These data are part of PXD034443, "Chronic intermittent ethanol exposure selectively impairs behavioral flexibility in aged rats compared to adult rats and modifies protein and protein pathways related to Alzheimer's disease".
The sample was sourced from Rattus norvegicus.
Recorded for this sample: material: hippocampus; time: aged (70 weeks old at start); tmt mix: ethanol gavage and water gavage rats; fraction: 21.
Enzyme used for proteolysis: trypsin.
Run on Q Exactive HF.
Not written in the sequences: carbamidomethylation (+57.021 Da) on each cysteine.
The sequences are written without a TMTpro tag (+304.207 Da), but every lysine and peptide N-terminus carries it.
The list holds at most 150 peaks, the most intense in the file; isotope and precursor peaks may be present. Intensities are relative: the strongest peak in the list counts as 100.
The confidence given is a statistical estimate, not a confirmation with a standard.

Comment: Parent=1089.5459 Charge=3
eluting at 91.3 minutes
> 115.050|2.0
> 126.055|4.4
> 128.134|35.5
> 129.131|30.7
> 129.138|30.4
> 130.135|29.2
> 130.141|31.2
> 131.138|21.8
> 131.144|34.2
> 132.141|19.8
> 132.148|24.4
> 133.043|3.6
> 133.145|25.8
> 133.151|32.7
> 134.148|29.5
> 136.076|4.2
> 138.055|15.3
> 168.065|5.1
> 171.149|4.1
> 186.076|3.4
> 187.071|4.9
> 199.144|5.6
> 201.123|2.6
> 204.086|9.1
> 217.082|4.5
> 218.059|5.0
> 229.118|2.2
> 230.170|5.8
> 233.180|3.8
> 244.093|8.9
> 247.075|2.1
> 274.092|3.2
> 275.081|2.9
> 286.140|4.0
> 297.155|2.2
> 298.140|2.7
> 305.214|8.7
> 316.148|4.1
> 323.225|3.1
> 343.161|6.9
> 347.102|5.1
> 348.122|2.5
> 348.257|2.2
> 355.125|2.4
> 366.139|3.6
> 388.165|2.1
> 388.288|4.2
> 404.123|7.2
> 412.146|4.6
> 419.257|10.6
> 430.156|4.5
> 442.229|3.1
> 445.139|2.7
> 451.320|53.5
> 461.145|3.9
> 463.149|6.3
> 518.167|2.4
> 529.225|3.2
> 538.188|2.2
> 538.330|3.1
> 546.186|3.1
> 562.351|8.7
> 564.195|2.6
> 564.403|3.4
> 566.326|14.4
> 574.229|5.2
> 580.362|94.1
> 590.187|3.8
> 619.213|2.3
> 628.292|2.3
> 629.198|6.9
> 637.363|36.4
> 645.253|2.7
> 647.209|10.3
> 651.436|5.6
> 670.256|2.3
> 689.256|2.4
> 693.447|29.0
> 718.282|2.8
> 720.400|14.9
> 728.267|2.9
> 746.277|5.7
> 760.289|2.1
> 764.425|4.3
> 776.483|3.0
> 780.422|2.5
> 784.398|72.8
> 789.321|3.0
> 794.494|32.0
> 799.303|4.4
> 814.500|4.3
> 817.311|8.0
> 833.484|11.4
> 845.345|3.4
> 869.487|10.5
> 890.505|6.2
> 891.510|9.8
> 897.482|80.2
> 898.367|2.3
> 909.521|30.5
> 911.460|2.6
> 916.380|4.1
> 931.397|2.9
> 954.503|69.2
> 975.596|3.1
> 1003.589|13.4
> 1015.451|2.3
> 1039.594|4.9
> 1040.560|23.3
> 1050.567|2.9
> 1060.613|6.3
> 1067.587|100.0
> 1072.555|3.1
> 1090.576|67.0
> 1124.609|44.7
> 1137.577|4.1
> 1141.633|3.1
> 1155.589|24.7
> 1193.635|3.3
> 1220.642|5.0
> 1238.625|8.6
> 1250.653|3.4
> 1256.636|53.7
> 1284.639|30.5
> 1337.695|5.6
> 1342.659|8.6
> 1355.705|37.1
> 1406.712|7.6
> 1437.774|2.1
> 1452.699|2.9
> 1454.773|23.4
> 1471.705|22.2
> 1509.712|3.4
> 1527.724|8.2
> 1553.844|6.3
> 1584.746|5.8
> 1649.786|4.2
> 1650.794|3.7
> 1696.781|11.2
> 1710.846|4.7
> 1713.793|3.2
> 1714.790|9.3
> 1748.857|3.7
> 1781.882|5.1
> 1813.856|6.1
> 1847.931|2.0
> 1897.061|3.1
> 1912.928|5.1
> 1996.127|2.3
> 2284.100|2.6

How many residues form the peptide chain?
Residues: 25.

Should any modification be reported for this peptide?
Yes. What should be reported: oxidation on M4.

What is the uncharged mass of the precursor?
3265.616 Da, where the mass equals 3 times (m/z − 1.00728).

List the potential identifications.
NFAM[Oxidation]IGLGCGEGGEVVVTDMDTIEK - firm, 99%

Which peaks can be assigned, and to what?
- 451.320: y1
- 580.362: y2
- 693.447: y3
- 794.494: y4
- 909.521: y5
- 1040.560: y6
- 1155.589: y7
- 1256.636: y8
- 1355.705: y9
- 1454.773: y10
- 1553.844: y11
- 419.257: b1
- 566.326: b2
- 637.363: b3
- 784.398: b4
- 897.482: b5
- 954.503: b6
- 1067.587: b7
- 1124.609: b8
- 1284.639: b9
- 1527.724: b12
- 1584.746: b13
- 1713.793: b14
- 562.351: y2-H2O
- 776.483: y4-H2O
- 891.510: y5-H2O
- 1137.577: y7-H2O
- 1238.625: y8-H2O
- 1337.695: y9-H2O
- 720.400: b4-CH4SO
- 833.484: b5-CH4SO
- 890.505: b6-CH4SO
- 1003.589: b7-CH4SO
- 1050.567: b7-NH3
- 1060.613: b8-CH4SO
- 1220.642: b9-CH4SO
- 1406.712: b11-CH4SO
- 1452.699: b11-H2O
- 1509.712: b12-H2O
- 1649.786: b14-CH4SO
- 1748.857: b15-CH4SO
- 1847.931: b16-CH4SO
- 538.330: a2
- 869.487: a5
- 1039.594: a7
- 115.050: internal-GG
- 171.149: internal-VV-CO
- 187.071: internal-GE
- 199.144: internal-VV
- 201.123: internal-VT
- 217.082: internal-TD
- 218.059: internal-GC
- 229.118: internal-EV
- 244.093: internal-GEG
- 247.075: internal-DM
- 275.081: internal-GCG
- 286.140: internal-GEV
- 298.140: internal-VTD-H2O
- 316.148: internal-VTD
- 343.161: internal-GGEV
- 347.102: internal-CGE
- 348.122: internal-TDM
- 388.165: internal-GLGC
- 404.123: internal-GCGE
- 463.149: internal-TDMD
- 133.043: imm(C(cam))
- 305.214: whole tag
- 128.134: tag reporter
- 129.131: tag reporter
- 129.138: tag reporter
- 130.135: tag reporter
- 130.141: tag reporter
- 131.138: tag reporter
- 131.144: tag reporter
- 132.141: tag reporter
- 132.148: tag reporter
- 133.145: tag reporter
- 133.151: tag reporter
- 134.148: tag reporter
- 1650.794: b14-CH4SO iso1